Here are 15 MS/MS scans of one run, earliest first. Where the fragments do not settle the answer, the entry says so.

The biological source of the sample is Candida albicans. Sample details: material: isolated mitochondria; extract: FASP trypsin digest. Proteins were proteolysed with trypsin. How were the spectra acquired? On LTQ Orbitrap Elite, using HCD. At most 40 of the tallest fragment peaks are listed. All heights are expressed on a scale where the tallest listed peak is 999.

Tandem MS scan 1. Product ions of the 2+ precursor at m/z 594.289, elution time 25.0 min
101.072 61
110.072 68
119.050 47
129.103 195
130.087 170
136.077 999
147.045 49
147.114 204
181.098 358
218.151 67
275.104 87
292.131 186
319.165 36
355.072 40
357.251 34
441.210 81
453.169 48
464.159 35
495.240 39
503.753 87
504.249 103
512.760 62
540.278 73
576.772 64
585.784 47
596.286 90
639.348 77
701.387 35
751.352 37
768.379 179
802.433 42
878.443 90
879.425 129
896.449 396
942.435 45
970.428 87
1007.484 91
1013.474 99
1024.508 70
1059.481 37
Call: unknown

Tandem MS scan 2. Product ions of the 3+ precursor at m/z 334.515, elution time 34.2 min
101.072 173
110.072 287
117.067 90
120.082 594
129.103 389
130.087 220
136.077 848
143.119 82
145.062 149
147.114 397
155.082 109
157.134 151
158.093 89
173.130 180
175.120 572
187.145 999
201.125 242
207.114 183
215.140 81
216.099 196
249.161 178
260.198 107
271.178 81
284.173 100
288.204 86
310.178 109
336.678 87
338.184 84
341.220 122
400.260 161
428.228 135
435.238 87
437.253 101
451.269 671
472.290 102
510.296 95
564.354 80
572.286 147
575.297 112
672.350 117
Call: SGALPFGSHK as its M+1 isotope (high)
Backbone bonds with an ion: 7 of 9
Taxon: Candida albicans
Matched peaks: y1 at 147.11 | y2 at 284.17 | y4 at 428.23 | y5 at 575.30 | y6 at 672.35 | y6++ at 336.68 | b2 at 145.06 | b3 at 216.10 | y1-H2O at 129.10 | y1-NH3 at 130.09 | a2 at 117.07 | imm(H) at 110.07 | imm(F) at 120.08

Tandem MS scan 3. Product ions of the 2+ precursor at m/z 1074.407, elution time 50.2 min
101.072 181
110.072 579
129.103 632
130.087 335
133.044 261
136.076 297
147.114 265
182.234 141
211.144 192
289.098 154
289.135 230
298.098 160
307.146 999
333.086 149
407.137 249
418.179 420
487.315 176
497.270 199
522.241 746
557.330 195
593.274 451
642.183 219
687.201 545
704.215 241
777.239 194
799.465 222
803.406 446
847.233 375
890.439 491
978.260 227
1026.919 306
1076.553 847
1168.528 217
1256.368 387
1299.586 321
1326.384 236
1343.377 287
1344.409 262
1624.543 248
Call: C[+57.0215]GDGC[+57.0215]HC[+57.0215]MYDSPLASQC[+57.0215]K as its M+2 isotope (high)
Backbone bonds with an ion: 10 of 17
Taxon: Candida albicans
Matched peaks: y1 at 147.11 | y2 at 307.15 | y4 at 522.24 | y5 at 593.27 | y7 at 803.41 | y8 at 890.44 | y10 at 1168.53 | y11 at 1299.59 | b3 at 333.09 | b6 at 687.20 | b7 at 847.23 | b8 at 978.26 | b10 at 1256.37 | b11 at 1343.38 | b14 at 1624.54 | y1-H2O at 129.10 | y1-NH3 at 130.09 | y2-H2O at 289.14 | y3-NH3 at 418.18 | a1 at 133.04 | PL internal at 211.14 | QC[+57.0215] internal at 289.10 | C[+57.0215]H internal at 298.10 | imm(Q) at 101.07 | imm(H) at 110.07 | imm(Y) at 136.08

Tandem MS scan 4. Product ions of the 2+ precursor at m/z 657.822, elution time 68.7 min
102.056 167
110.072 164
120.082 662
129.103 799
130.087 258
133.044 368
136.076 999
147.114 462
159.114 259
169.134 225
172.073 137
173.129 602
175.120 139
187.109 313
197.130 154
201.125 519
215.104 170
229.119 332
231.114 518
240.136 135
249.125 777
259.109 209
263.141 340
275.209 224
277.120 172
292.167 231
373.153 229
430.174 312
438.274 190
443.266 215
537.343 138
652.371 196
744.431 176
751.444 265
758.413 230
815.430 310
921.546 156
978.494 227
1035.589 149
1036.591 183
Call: not identified

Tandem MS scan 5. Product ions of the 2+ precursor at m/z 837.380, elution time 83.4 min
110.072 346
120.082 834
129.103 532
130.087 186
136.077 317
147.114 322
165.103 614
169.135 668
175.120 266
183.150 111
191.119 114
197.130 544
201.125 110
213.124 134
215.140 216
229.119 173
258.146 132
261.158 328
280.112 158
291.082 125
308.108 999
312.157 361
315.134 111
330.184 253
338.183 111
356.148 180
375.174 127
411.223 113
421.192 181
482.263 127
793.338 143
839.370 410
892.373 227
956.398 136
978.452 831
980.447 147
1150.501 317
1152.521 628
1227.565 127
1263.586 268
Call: FC[+57.0215]LTPVYSDNTN[+0.9840]NK (low) / FC[+57.0215]LTPVYSDN[+0.9840]TNNK (very low) / FC[+57.0215]LTPVYSDNTNN[+0.9840]K (very low)
Too few site-determining ions to place the modification firmly.
Taxon: Candida albicans
Matched peaks under the best match: y1 at 147.11 | y2 at 261.16 | y7 at 793.34 | y8 at 956.40 | y10 at 1152.52 | b2 at 308.11 | b3 at 421.19 | y1-H2O at 129.10 | y1-NH3 at 130.09 | a2 at 280.11 | C[+57.0215]LT internal at 375.17 | imm(F) at 120.08 | imm(Y) at 136.08

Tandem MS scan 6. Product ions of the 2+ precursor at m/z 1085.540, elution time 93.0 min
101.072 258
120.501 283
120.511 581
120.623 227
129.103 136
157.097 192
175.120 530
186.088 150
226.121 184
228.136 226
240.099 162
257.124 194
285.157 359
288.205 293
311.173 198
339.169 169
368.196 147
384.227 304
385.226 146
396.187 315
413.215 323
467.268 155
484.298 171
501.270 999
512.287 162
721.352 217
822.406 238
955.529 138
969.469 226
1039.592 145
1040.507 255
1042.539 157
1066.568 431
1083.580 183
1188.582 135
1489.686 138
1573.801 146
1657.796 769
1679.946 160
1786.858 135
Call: VGVQGAPASNTFAFTGYPQEK as its M+1 isotope (fairly high)
Backbone bonds with an ion: 9 of 20
Taxon: Candida albicans
Matched peaks: y4 at 501.27 | y6 at 721.35 | y7 at 822.41 | y8 at 969.47 | y9 at 1040.51 | y13 at 1489.69 | y15 at 1657.80 | b2 at 157.10 | b4 at 384.23 | b6 at 512.29 | a2 at 129.10 | GAP internal at 226.12 | QGA internal at 257.12 | GVQ internal at 285.16 | imm(Q) at 101.07

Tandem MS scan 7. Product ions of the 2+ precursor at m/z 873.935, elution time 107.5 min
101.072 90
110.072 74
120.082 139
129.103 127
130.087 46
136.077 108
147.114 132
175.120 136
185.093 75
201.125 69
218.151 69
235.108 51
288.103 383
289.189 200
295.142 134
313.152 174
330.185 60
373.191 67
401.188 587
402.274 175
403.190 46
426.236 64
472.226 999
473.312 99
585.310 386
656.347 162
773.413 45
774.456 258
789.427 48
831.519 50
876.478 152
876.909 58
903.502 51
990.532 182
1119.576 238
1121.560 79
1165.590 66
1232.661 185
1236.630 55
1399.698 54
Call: SDPSQLESEPELFIR (fairly high)
Backbone bonds with an ion: 6 of 14
Taxon: Candida albicans
Specificity: one end was not made by the enzyme
Matched peaks: y1 at 175.12 | y6 at 774.46 | y7 at 903.50 | y8 at 990.53 | y9 at 1119.58 | y10 at 1232.66 | imm(Q) at 101.07 | imm(F) at 120.08

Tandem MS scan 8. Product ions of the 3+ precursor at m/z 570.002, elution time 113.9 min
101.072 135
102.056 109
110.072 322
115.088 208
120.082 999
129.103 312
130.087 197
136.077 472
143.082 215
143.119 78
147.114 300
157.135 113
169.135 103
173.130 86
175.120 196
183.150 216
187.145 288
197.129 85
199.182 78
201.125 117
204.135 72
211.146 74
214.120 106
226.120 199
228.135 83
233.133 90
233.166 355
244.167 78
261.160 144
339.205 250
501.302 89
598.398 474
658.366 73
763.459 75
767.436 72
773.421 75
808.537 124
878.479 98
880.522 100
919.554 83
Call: AAALNNLGSSPIPQLIK as its M+1 isotope (fairly high)
Backbone bonds with an ion: 6 of 16
Taxon: Candida albicans
Matched peaks: y1 at 147.11 | y3++ at 187.15 | y5 at 598.40 | y7 at 808.54 | b2 at 143.08 | b3 at 214.12 | y1-H2O at 129.10 | y1-NH3 at 130.09 | a2 at 115.09 | IPQ internal at 339.21 | imm(Q) at 101.07

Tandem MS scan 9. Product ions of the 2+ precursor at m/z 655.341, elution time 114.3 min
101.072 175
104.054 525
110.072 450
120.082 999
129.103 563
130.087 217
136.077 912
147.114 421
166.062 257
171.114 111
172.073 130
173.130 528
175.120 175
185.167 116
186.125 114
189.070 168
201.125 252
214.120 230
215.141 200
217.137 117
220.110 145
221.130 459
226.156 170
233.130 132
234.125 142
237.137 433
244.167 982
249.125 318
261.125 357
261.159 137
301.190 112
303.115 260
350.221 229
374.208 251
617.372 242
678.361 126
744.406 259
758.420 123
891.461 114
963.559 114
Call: MGNFELPYIPK as its M+1 isotope (high)
Backbone bonds with an ion: 5 of 10
Taxon: Candida albicans
Matched peaks: y1 at 147.11 | y2 at 244.17 | y5 at 617.37 | b2 at 189.07 | b3 at 303.12 | y1-H2O at 129.10 | y1-NH3 at 130.09 | y2-H2O at 226.16 | GN internal at 172.07 | PY-CO internal at 233.13 | PY internal at 261.13 | LPY internal at 374.21 | imm(M) at 104.05 | imm(F) at 120.08 | imm(Y) at 136.08

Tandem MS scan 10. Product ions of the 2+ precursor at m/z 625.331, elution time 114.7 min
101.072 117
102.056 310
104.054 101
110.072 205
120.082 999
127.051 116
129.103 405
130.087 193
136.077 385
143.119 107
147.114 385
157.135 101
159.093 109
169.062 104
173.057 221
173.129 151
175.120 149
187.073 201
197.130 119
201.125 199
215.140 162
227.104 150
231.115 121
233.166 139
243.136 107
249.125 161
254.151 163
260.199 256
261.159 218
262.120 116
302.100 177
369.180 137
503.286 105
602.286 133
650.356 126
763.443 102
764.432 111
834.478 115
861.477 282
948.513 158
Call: GDELAIFLQDK as its M+1 isotope (high)
Backbone bonds with an ion: 7 of 10
Taxon: Candida albicans
Matched peaks: y1 at 147.11 | y4 at 503.29 | y5 at 650.36 | y6 at 763.44 | y7 at 834.48 | b2 at 173.06 | b3 at 302.10 | y1-H2O at 129.10 | y1-NH3 at 130.09 | imm(Q) at 101.07 | imm(E) at 102.06 | imm(F) at 120.08

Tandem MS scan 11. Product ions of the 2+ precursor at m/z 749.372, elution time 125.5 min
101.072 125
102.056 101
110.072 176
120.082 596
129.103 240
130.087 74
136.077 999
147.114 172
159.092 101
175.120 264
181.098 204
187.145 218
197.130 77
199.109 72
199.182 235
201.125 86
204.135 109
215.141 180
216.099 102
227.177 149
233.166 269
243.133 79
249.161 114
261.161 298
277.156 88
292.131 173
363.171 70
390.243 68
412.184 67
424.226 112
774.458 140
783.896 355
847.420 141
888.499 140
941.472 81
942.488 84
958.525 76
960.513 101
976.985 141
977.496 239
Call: AANDLAC[+57.0215]LMFGVSK as its M+1 isotope (low)
Matched peaks: y1 at 147.11 | y8 at 941.47 | y1-H2O at 129.10 | y1-NH3 at 130.09 | imm(F) at 120.08

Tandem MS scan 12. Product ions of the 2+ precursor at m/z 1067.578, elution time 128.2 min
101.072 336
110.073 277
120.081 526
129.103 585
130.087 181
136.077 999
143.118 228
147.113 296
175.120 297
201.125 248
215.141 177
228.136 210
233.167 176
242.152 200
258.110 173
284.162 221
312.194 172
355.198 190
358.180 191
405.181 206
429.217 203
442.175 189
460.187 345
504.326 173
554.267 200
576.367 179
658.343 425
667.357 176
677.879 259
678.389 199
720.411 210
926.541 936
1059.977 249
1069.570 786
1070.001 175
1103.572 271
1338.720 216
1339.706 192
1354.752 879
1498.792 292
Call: LSTAYVGSPPYAPPEVMLLK as its M+1 isotope (fairly high)
Backbone bonds with an ion: 6 of 19
Taxon: Candida albicans
Matched peaks: y1 at 147.11 | y4 at 504.33 | y8 at 926.54 | y12 at 1354.75 | y12++ at 677.88 | y14 at 1498.79 | b2 at 201.13 | y1-H2O at 129.10 | y1-NH3 at 130.09 | b3-H2O at 284.16 | b4-H2O at 355.20 | PPY internal at 358.18 | PPYA internal at 429.22 | PPEVM internal at 554.27 | imm(Y) at 136.08

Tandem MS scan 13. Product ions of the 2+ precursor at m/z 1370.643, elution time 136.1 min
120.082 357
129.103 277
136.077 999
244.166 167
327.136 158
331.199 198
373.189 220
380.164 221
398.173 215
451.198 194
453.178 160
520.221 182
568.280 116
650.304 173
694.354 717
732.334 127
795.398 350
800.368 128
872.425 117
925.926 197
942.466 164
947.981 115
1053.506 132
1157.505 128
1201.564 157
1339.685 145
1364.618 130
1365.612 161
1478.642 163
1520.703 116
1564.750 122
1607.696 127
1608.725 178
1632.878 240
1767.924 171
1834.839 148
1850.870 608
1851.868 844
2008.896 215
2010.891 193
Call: FSYYGLSAPFQNYMQFTPEHSPK as its M+1 isotope (fairly high)
Backbone bonds with an ion: 10 of 22
Taxon: Candida albicans
Matched peaks: y2 at 244.17 | y3 at 331.20 | y6 at 694.35 | y7 at 795.40 | y8 at 942.47 | y10 at 1201.56 | y11 at 1364.62 | y15 at 1850.87 | y15++ at 925.93 | y17 at 2008.90 | b3 at 398.17 | y1-H2O at 129.10 | y9-NH3 at 1053.51 | b3-H2O at 380.16 | b7-H2O at 800.37 | b13-H2O at 1520.70 | YY internal at 327.14 | PFQ internal at 373.19 | imm(F) at 120.08 | imm(Y) at 136.08 | y11 isotope at 1365.61 | y15 isotope at 1851.87

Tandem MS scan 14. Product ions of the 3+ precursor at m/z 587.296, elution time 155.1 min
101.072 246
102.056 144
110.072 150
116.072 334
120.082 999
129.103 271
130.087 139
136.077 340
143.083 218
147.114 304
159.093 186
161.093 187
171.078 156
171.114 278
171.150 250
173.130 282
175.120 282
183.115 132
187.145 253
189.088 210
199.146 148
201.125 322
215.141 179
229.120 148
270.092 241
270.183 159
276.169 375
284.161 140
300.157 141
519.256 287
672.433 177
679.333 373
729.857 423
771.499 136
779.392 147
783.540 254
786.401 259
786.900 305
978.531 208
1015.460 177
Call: STLTWFAADLINETR and a sodium ion in place of a proton (+21.982 Da), position not fixed by the fragments (fairly high)
Taxon: Candida albicans
Matched peaks: y1 at 175.12 | y2 at 276.17 | y4 at 519.26 | y11++ at 679.33 | y12++ at 729.86 | y13++ at 786.40 | b2 at 189.09 | b9 at 1015.46 | b2-H2O at 171.08 | b3-H2O at 284.16 | a2 at 161.09 | AA internal at 143.08 | TL-CO internal at 187.15 | TL internal at 215.14 | imm(E) at 102.06 | imm(F) at 120.08 | imm(W) at 159.09 | y13++ isotope at 786.90

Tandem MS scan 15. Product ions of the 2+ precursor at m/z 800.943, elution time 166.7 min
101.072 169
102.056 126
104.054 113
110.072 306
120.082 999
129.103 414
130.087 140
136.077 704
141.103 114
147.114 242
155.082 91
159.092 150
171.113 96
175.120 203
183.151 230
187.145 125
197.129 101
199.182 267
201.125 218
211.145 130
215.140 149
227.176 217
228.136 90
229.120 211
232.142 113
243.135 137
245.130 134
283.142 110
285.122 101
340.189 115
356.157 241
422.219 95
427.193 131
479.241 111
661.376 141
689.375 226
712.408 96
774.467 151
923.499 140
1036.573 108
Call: PPLEQLSYSALLGGR (low)
Matched peaks: y1 at 175.12 | y2 at 232.14 | y9 at 923.50 | y10 at 1036.57 | imm(Q) at 101.07 | imm(E) at 102.06 | imm(Y) at 136.08